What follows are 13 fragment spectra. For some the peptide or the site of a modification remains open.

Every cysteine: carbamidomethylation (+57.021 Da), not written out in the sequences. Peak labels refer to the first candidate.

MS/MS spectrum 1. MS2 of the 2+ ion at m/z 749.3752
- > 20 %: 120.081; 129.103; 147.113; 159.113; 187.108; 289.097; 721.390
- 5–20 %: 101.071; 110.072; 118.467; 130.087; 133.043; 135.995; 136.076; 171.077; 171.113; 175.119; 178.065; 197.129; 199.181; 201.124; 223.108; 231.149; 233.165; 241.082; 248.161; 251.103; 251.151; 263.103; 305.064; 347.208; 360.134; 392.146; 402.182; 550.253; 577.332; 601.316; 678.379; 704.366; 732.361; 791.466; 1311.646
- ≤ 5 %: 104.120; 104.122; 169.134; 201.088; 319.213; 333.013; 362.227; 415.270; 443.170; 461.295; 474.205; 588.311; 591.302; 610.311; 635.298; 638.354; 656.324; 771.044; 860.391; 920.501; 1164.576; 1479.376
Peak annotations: imm(F) = 120.081, y1-H2O = 129.103, y1-NH3 = 130.087, y1 = 147.113, a2 = 159.113, b2 = 187.108, FD internal = 263.103, FDE internal = 392.146, y5 = 577.332, y11++ = 656.324, y6 = 678.379, y7 = 791.466, y8 = 920.501, y10 = 1164.576, y11 = 1311.646
Ranked matches:
* SVFDEELTNTSKK: 99%
Chemical formula: C64H104N16O25; Calculated monoisotopic mass: 1496.7359 Da; Order not fixed by the main ion series: S1-V2, D4-E5, N9-K12

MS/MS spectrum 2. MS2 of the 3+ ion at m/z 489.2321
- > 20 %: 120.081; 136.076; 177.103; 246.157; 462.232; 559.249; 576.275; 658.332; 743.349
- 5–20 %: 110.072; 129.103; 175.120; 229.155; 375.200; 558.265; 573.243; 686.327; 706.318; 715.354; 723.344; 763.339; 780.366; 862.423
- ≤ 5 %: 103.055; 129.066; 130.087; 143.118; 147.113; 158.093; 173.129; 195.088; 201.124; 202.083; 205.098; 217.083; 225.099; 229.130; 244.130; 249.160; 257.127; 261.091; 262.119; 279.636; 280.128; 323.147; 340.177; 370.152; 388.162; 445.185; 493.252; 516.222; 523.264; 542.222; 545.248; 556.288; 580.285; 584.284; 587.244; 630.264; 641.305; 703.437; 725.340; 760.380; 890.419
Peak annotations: imm(H) = 110.072, imm(F) = 120.081, GA internal = 129.066, imm(Y) = 136.076, y1-NH3 = 158.093, y1 = 175.120, GF-CO internal = 177.103, HG internal = 195.088, NS internal = 202.083, GF internal = 205.098, SE internal = 217.083, SH internal = 225.099, y2-NH3 = 229.130, y2 = 246.157, FN internal = 262.119, y5-H2O++ = 279.636, y5-NH3++ = 280.128, HGAG internal = 323.147, b3-H2O = 370.152, y3 = 375.200, b3 = 388.162, b4 = 445.185, y4 = 462.232, b5 = 516.222, a6 = 545.248, y5-H2O = 558.265, y5-NH3 = 559.249, b6 = 573.243, y5 = 576.275, a7 = 658.332, b7 = 686.327, y6-NH3 = 706.318, a8 = 715.354, y6 = 723.344, b8-H2O = 725.340, b8 = 743.349, y7-NH3 = 763.339, y7 = 780.366, a9 = 862.423, b9 = 890.419
Ranked matches:
* YSHGAGLGFNSEAR: 99%
Chemical formula: C63H92N20O21; Calculated monoisotopic mass: 1464.6746 Da; Order not fixed by the main ion series: Y1-H3

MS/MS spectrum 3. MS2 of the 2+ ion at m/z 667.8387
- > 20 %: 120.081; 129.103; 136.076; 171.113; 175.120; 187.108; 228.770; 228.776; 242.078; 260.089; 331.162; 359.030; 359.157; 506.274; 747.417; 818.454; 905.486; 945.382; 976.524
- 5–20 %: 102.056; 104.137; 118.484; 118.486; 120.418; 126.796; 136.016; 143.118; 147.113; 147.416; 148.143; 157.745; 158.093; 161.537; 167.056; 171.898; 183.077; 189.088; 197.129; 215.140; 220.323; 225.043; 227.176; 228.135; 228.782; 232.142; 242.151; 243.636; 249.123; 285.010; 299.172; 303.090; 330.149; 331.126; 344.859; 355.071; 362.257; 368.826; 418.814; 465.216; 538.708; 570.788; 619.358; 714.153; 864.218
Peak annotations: imm(F) = 120.081, VA-CO internal = 143.118, y1-NH3 = 158.093, VA internal = 171.113, y1 = 175.120, b3-H2O = 242.078, QL internal = 242.151, b3 = 260.089, a4 = 331.162, b4 = 359.157, y4 = 506.274, y5 = 619.358, y6 = 747.417, y7 = 818.454, y8 = 905.486, y9 = 976.524
Ranked matches:
* GSDVASAQLPSFR: 99%
Chemical formula: C57H91N17O20; Calculated monoisotopic mass: 1333.6626 Da; Order not fixed by the main ion series: G1-D3, P10-F12

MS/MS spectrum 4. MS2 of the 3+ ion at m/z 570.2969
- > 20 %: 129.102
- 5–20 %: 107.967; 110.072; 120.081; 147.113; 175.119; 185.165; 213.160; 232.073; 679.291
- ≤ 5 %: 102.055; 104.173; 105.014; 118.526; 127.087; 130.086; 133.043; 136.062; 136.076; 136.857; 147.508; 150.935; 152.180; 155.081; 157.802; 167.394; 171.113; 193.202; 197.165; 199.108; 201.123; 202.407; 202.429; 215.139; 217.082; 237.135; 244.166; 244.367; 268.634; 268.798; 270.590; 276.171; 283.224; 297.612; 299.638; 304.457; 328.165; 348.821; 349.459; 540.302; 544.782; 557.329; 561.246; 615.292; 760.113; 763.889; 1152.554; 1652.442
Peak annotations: imm(F) = 120.081, y1-H2O = 129.102, y1-NH3 = 130.086, imm(C(cam)) = 133.043, y1 = 147.113, b5-NH3 = 540.302, b5 = 557.329, y5-CH4SO = 615.292, y5 = 679.291, y9 = 1152.554
Ranked matches:
* KLVTDPTFKPCQM(ox)K: 60%

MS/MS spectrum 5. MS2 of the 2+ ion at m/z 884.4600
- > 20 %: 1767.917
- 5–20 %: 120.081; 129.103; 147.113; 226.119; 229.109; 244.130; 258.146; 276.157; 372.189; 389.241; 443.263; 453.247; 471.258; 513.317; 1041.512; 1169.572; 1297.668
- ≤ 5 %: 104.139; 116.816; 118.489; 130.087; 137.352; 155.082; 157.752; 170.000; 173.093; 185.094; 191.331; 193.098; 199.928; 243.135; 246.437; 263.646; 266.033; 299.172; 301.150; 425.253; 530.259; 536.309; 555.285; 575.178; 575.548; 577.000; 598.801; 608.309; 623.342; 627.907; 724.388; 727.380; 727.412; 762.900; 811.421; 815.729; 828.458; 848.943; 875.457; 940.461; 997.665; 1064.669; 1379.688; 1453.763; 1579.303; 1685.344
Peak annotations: imm(F) = 120.081, y1-H2O = 129.103, y1-NH3 = 130.087, y1 = 147.113, b2-H2O = 155.082, b2 = 173.093, b3-H2O = 226.119, LE internal = 243.135, b3 = 244.130, y2-H2O = 258.146, y2 = 276.157, AAGV internal = 299.172, TAAG internal = 301.150, b5 = 372.189, y3 = 389.241, a6 = 443.263, b6-H2O = 453.247, b6 = 471.258, y4 = 536.309, y5 = 623.342, y6 = 724.388, y13++ = 727.380, b8 = 727.412, y14++ = 762.900, y7 = 811.421, b9 = 828.458, y16++ = 848.943, precursor-H2O++ = 875.457, y8 = 940.461, y9 = 1041.512, y10 = 1169.572, y11 = 1297.668, b14 = 1379.688, y13 = 1453.763, precursor = 1767.917
Ranked matches:
* ATAAGVKQTESTSFLEK: 99%
Chemical formula: C76H126N20O28; Calculated monoisotopic mass: 1766.9050 Da; Order not fixed by the main ion series: none

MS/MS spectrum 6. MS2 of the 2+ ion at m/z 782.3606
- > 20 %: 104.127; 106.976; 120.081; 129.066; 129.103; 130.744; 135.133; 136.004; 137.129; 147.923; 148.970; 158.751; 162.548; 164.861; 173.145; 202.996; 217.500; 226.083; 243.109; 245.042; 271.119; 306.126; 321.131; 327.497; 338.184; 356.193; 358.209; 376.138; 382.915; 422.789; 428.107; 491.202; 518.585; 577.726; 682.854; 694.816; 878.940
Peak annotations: y1-H2O = 129.103, b2-NH3 = 226.083, b2 = 243.109, b3-H2O = 338.184, b3 = 356.193, y3 = 358.209
Ranked matches:
* QNLAEM(ox)GLAM(ox)DPNK: 60%

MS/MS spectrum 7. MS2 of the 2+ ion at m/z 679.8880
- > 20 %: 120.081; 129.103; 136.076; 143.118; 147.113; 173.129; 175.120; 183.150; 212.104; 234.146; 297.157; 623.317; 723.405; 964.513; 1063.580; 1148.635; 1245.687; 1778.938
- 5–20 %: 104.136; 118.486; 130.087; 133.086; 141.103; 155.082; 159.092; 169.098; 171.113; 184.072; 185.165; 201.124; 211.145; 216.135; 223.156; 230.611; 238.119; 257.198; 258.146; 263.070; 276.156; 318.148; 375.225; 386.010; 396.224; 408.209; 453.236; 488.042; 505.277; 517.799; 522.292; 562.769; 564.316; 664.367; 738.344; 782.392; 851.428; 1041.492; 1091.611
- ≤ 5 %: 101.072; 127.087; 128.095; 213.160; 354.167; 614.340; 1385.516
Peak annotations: imm(Q) = 101.072, imm(F) = 120.081, y1-H2O = 129.103, y1-NH3 = 130.087, y1 = 147.113, a2 = 183.150, b2 = 211.145, PGG internal = 212.104, y2-H2O = 216.135, y2 = 234.146, b6-H2O = 505.277, y9++ = 517.799, y12-H2O++ = 614.340, y6 = 723.405, y10 = 1091.611, y11 = 1148.635, y12 = 1245.687
Ranked matches:
* LPGGPTLTFQISK: 99%
Chemical formula: C63H103N15O18; Calculated monoisotopic mass: 1357.7606 Da; Order not fixed by the main ion series: P5-L7, T8-I11

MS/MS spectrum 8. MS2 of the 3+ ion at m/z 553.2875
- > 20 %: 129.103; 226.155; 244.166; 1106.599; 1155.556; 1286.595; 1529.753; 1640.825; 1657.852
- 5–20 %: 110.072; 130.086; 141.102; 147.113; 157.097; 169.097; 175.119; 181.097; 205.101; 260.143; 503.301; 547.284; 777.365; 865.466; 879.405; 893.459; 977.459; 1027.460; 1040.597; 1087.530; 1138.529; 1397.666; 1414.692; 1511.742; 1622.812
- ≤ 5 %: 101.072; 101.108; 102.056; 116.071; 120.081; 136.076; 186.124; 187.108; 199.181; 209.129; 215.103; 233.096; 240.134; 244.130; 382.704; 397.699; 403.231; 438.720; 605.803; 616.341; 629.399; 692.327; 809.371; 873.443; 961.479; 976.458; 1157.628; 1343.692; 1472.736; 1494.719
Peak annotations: a1 = 101.108, imm(E) = 102.056, imm(H) = 110.072, imm(F) = 120.081, y1-H2O = 129.103, y1-NH3 = 130.086, y1 = 147.113, b2-NH3 = 169.097, b2 = 186.124, y2-H2O = 226.155, y2 = 244.166, MK internal = 260.143, b7++ = 397.699, b8-NH3++ = 438.720, y4 = 503.301, precursor-H2O+++ = 547.284, b7-NH3 = 777.365, a8 = 865.466, b8 = 893.459, b10-NH3 = 1138.529, b10 = 1155.556, y9 = 1157.628, b11 = 1286.595, y11 = 1343.692, b12-NH3 = 1397.666, b12 = 1414.692, y12 = 1472.736, b13-NH3 = 1494.719, b13 = 1511.742, y13 = 1529.753, precursor = 1657.852
Ranked matches:
* KGEADRHVFDMKPK: 99%
Chemical formula: C72H116N22O21S; Calculated monoisotopic mass: 1656.8406 Da; Order not fixed by the main ion series: A4-D5, R6-H7, F9-D10

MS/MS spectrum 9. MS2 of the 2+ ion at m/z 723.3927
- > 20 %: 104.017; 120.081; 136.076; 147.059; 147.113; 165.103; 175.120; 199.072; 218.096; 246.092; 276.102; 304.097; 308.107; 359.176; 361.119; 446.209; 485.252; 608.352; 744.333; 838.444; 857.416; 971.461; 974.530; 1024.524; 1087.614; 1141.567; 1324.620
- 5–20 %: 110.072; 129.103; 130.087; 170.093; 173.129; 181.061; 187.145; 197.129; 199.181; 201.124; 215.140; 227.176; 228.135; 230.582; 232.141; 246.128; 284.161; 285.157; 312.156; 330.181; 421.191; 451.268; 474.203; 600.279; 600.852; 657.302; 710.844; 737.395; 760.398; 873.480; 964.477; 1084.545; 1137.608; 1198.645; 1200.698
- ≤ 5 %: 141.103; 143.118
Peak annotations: y1 = 175.120, a2 = 218.096, b2 = 246.092, b3 = 359.176, y10++ = 600.852, y6 = 760.398, y7 = 873.480, y8 = 974.530, y9 = 1087.614, y10 = 1200.698
Ranked matches:
* NMLLTLEQEAKR: 99%
Chemical formula: C61H108N18O20S; Calculated monoisotopic mass: 1444.7708 Da; Order not fixed by the main ion series: N1-M2, E7-K11

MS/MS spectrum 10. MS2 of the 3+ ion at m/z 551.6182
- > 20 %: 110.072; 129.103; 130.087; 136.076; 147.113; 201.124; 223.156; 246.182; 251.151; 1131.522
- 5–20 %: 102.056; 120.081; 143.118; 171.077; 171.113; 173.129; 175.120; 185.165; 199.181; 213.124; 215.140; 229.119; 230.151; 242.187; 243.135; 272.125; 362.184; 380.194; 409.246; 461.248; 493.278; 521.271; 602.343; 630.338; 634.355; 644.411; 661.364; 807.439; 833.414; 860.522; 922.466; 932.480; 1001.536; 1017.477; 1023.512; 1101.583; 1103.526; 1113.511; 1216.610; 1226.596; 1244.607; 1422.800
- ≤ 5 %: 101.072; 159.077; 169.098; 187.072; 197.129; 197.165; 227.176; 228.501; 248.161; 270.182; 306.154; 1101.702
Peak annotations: imm(E) = 102.056, imm(H) = 110.072, y1-H2O = 129.103, y1-NH3 = 130.087, imm(Y) = 136.076, y1 = 147.113, IE-CO internal = 215.140, a2 = 223.156, IE internal = 243.135, y2 = 246.182, b2 = 251.151, b3-H2O = 362.184, b3 = 380.194, y3 = 409.246, b4 = 493.278, a5 = 602.343, b5 = 630.338, y7 = 807.439, y8 = 922.466, b9 = 1017.477, y9 = 1023.512, a10 = 1103.526, b10-H2O = 1113.511, b10 = 1131.522, a11 = 1216.610, b11-H2O = 1226.596, b11 = 1244.607
Ranked matches:
* HIELHTDGNNIYVK: 99%
Chemical formula: C73H113N21O23; Calculated monoisotopic mass: 1651.8318 Da; Order not fixed by the main ion series: H1-I2, G8-N9

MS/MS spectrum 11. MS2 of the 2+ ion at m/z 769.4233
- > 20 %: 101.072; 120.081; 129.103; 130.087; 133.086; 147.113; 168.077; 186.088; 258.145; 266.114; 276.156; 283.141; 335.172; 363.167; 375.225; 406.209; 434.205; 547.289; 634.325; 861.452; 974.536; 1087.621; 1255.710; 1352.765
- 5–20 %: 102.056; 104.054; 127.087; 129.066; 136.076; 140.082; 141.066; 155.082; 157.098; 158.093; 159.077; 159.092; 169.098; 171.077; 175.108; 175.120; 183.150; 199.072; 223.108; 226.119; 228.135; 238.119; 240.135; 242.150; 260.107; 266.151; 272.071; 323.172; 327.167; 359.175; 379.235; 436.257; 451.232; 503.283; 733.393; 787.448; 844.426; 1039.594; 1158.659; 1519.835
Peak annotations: a1 = 101.072, imm(E) = 102.056, imm(M) = 104.054, GP-CO internal = 127.087, y1-H2O = 129.103, y1-NH3 = 130.087, y1 = 147.113, GP internal = 155.082, a2 = 158.093, b2-H2O = 168.077, PA internal = 169.098, b2 = 186.088, QV internal = 228.135, LQ internal = 242.150, y2-H2O = 258.145, MQ internal = 260.107, b3-NH3 = 266.114, PPA internal = 266.151, y2 = 276.156, b3 = 283.141, GPPA internal = 323.172, QVM internal = 359.175, b4-NH3 = 363.167, y3 = 375.225, PPAL internal = 379.235, b5-NH3 = 434.205, b5 = 451.232, y4 = 503.283, b6-NH3 = 547.289, y5 = 634.325, y6 = 733.393, b8-H2O = 787.448, y7-NH3 = 844.426, y7 = 861.452, y8 = 974.536, y9 = 1087.621, y10 = 1158.659, y11 = 1255.710, y12 = 1352.765
Ranked matches:
* QGPPALLQVMQVEK: 99%
Chemical formula: C68H116N18O20S; Calculated monoisotopic mass: 1536.8334 Da; Order not fixed by the main ion series: Q1-G2

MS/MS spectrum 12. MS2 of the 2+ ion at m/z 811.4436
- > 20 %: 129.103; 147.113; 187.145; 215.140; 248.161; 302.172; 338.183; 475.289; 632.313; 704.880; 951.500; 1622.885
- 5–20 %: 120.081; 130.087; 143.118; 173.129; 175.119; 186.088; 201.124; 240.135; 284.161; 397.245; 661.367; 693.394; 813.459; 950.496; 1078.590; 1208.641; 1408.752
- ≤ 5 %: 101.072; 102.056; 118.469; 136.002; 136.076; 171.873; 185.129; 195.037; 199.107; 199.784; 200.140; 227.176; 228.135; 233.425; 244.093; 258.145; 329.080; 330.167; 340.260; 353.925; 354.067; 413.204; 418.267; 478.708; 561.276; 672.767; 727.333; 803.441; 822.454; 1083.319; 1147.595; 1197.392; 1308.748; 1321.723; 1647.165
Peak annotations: imm(Q) = 101.072, imm(E) = 102.056, imm(F) = 120.081, y1-H2O = 129.103, y1-NH3 = 130.087, y1 = 147.113, IS-CO internal = 173.129, a2 = 187.145, IS internal = 201.124, b2 = 215.140, GGL internal = 228.135, EK-H2O internal = 240.135, y2 = 248.161, EK internal = 258.145, b3-H2O = 284.161, b3 = 302.172, SLE internal = 330.167, b4-H2O = 397.245, y4 = 418.267, y5 = 475.289, y7 = 693.394, y8-H2O = 803.441, y9 = 950.496, y10 = 1078.590, b10 = 1147.595
Ranked matches:
* TISLEKEQAFGGLTK: 99%
Chemical formula: C72H120N18O24; Calculated monoisotopic mass: 1620.8723 Da; Order not fixed by the main ion series: T1-I2, L4-E5, E7-Q8, A9-F10, G12-L13

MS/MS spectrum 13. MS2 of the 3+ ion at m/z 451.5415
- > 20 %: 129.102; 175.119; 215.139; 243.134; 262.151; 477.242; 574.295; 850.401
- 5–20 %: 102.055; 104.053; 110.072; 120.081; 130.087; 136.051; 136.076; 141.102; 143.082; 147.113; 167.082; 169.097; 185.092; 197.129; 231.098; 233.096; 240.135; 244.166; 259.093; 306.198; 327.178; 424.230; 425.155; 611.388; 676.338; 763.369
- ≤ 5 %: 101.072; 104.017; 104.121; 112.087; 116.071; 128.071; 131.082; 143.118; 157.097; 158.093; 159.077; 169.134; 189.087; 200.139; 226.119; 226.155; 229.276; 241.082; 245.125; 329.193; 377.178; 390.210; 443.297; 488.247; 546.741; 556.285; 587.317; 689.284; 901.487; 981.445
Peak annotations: imm(E) = 102.055, imm(M) = 104.053, imm(R-NH3) = 112.087, y1-NH3 = 158.093, y1 = 175.119, a2 = 215.139, b2 = 243.134, y2-NH3 = 245.125, y2 = 262.151, y3 = 377.178, y4-NH3 = 488.247, y10-H2O++ = 546.741, y6 = 676.338, y7 = 763.369, y8 = 850.401, y9 = 981.445
Ranked matches:
* LEEMSSGNKDSR: 99%
Chemical formula: C52H89N17O23S; Calculated monoisotopic mass: 1351.6038 Da; Order not fixed by the main ion series: L1-E2, G7-K9

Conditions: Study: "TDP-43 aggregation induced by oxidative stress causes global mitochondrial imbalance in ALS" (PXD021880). Sample species: Mus musculus. Enzyme: trypsin. Spectrometer: Q Exactive HF. Charge deconvolution was applied to those fragments whose charge was readable.